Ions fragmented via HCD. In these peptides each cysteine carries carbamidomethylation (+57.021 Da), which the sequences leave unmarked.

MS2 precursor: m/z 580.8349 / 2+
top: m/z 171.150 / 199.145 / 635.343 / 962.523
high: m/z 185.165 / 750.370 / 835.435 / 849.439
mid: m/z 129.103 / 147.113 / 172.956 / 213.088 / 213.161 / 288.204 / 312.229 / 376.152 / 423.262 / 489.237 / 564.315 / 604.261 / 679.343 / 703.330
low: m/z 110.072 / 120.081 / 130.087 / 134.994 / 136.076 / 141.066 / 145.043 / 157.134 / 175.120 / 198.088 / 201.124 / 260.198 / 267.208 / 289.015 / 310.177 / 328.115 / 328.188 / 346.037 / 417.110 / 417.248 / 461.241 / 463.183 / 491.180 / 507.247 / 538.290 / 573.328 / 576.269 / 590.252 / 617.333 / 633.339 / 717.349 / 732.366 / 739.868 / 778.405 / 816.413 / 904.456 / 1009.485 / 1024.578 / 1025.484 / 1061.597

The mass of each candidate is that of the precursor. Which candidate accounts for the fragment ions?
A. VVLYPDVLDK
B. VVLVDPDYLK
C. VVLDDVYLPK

The answer is B. Count of matched b and y ions: 6 for A, 11 for B and 6 for C.

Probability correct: 99%
Annotated peaks:
147.113 y1 +K
260.198 y2 +L
423.262 y3 +Y
538.290 y4 +D
635.343 y5 +P
750.370 y6 +D
849.439 y7 +V
962.523 y8 +L
1061.597 y9 +V
199.145 b2 +VV
312.229 b3 +L
129.103 y1-H2O
130.087 y1-NH3
617.333 y5-H2O
732.366 y6-H2O
171.150 a2
185.165 int. VL-CO
213.088 int. DP
213.161 int. VL
328.115 int. DPD
328.188 int. LVD
376.152 int. PDY
489.237 int. PDYL
491.180 int. DPDY
136.076 immonium Y